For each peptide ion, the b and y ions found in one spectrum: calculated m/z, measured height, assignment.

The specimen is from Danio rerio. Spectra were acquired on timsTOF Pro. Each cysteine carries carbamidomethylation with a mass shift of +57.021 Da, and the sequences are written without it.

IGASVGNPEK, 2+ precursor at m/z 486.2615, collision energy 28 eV
-----
276.155:114 = y2,
329.182:316 = b4,
373.208:430 = y3,
487.251:329 = y4,
544.273:152 = y5,
599.315:164 = b7,
643.341:999 = y6,
730.373:607 = y7,
801.410:114 = y8,
825.410:354 = b9,
858.432:152 = y9
-----

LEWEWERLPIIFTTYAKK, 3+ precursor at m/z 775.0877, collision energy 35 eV
-----
243.134:526 = b2,
275.208:430 = y2,
305.682:505 = y5^2,
346.245:365 = y3,
356.205:623 = y6^2,
429.213:505 = b3,
429.740:440 = y7^2,
486.282:344 = y8^2,
509.308:634 = y4,
515.243:892 = b7^2,
558.256:344 = b4,
571.785:569 = b8^2,
591.350:741 = y10^2,
610.356:999 = y5,
620.311:526 = b9^2,
647.892:473 = y11^2,
676.854:559 = b10^2,
711.404:892 = y6,
725.943:817 = y12^2,
733.396:226 = b11^2,
790.464:559 = y13^2,
858.472:644 = y7,
883.504:376 = y14^2,
948.025:580 = y15^2,
971.556:634 = y8,
1029.479:204 = b7,
1041.065:516 = y16^2,
1084.640:118 = y9,
1105.586:215 = y17^2,
1142.563:118 = b8,
1181.693:150 = y10,
1352.700:322 = b10
-----

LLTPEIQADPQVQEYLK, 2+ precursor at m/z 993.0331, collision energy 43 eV
-----
227.175:655 = b2,
260.197:133 = y2,
328.223:999 = b3,
423.260:333 = y3,
425.276:444 = b4,
552.303:544 = y4,
554.318:633 = b5,
667.403:599 = b6,
680.361:466 = y5,
779.430:366 = y6,
795.461:611 = b7,
866.498:133 = b8,
907.488:488 = y7,
981.525:611 = b9,
1004.541:888 = y8,
1119.568:311 = y9,
1190.605:111 = y10,
1206.636:111 = b11,
1318.664:511 = y11,
1431.748:122 = y12,
1433.763:133 = b13
-----

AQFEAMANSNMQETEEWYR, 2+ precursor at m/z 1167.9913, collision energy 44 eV
-----
338.182:598 = y2,
347.171:273 = b3,
476.214:185 = b4,
524.262:413 = y3,
547.251:558 = b5,
653.304:152 = y4,
678.292:221 = b6,
749.329:999 = b7,
782.347:201 = y5,
863.372:88 = b8,
883.394:357 = y6,
950.404:265 = b9,
1012.437:193 = y7,
1064.447:169 = b10,
1140.496:80 = y8,
1195.487:96 = b11,
1271.536:72 = y9,
1323.546:108 = b12,
1385.579:36 = y10,
1452.588:44 = b13,
1472.611:40 = y11
-----

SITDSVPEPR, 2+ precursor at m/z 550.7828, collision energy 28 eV
-----
272.172:303 = y2,
302.171:217 = b3,
401.214:27 = y3,
417.198:116 = b4,
498.267:999 = y4,
504.230:184 = b5,
597.336:116 = y5,
603.298:92 = b6,
684.367:214 = y6,
700.351:84 = b7,
799.394:76 = y7,
900.442:336 = y8
-----

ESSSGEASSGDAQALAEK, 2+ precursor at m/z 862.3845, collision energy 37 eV
-----
276.155:999 = y2,
304.114:358 = b3,
347.193:518 = y3,
391.146:481 = b4,
448.167:321 = b5,
460.277:592 = y4,
531.314:740 = y5,
577.210:654 = b6,
648.247:456 = b7,
659.372:542 = y6,
730.409:419 = y7,
735.279:136 = b8,
822.311:333 = b9,
845.436:444 = y8,
902.458:469 = y9,
989.490:826 = y10,
994.360:530 = b11,
1076.522:604 = y11,
1147.559:629 = y12,
1333.623:604 = y14,
1507.687:432 = y16,
1577.656:111 = b17
-----

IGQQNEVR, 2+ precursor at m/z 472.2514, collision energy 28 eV
-----
274.187:980 = y2,
299.171:749 = b3,
403.230:999 = y3,
427.230:500 = b4,
517.273:922 = y4,
645.331:653 = y5,
773.390:980 = y6,
830.411:653 = y7
-----

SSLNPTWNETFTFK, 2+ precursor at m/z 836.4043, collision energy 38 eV
-----
288.155:466 = b3,
395.229:133 = y3,
402.198:999 = b4,
499.251:111 = b5,
542.297:255 = y4,
600.299:599 = b6,
643.345:233 = y5,
772.388:244 = y6,
786.378:588 = b7,
886.430:266 = y7,
1072.510:100 = y8,
1270.610:200 = y10,
1277.580:222 = b11
-----